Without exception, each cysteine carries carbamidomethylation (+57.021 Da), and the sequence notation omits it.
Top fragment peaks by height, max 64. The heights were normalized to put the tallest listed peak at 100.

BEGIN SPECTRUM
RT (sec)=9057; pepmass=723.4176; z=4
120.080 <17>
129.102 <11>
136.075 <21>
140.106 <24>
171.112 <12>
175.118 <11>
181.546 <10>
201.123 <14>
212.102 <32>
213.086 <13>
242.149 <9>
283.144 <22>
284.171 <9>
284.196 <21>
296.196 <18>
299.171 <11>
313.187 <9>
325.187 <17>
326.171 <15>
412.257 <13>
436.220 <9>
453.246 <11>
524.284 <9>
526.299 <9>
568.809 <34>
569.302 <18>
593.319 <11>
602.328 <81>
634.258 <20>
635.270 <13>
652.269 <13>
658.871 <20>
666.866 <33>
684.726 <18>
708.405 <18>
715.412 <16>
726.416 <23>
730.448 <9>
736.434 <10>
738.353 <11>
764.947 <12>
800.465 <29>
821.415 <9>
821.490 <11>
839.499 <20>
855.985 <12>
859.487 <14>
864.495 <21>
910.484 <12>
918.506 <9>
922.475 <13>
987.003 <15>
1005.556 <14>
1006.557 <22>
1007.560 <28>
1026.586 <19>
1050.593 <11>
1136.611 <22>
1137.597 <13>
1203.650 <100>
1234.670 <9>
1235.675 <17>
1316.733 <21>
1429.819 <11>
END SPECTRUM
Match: VTIAQGGVLPNIQAVLLPK[Propionyl]K[Propionyl]TESHHK
Probability: 90%
Modified residues: propionylation on K19 and propionylation on K20
Molecular formula: C131H220N36O37
Calculated mass: 2889.6440 Da
Mass error: -0.9 ppm
Matched intensity: 58%
Precursor neutral mass: 2889.641 Da
Order not fixed by the main ion series: V1-T2, I3-V8, P10-N11, P18-K19, T21-H24, H25-K26
Peak labels: 284.171 [y2], 738.353 [y6], 922.475 [y7], 1203.650 [y9], 602.328 [y9++], 1316.733 [y10], 658.871 [y10++], 1429.819 [y11], 715.412 [y11++], 764.947 [y12++], 800.465 [y13++], 864.495 [y14++], 1026.586 [y17++], 684.726 [y17+++], 201.123 [b2], 726.416 [b8], 839.499 [b9], 1050.593 [b11], 129.102 [y1-H2O], 593.319 [y9-H2O++], 855.985 [y14-NH3++], 296.196 [b3-H2O], 708.405 [b8-H2O], 821.490 [b9-H2O], 171.112 [int(AV)], 212.102 [int(PN)], 242.149 [int(IQ)], 284.196 [int(AVL)], 299.171 [int(QAV)], 313.187 [int(IAQ)], 325.187 [int(LPN)], 412.257 [int(IQAV)], 453.246 [int(PNIQ)], 524.284 [int(PNIQA)]

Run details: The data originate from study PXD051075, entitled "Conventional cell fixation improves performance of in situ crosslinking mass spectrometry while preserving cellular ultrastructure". Organisms in this study: Escherichia coli and Homo sapiens. Sample conditions: strain: A549; material: cells; treatment: 4% formaldehyde fixation; dose: 1 mM labeling reagent; time: 30 min labeling; medium: Ham's F-12K with 10% FBS. enzyme=trypsin. Instrument and fragmentation method: Orbitrap Eclipse, HCD.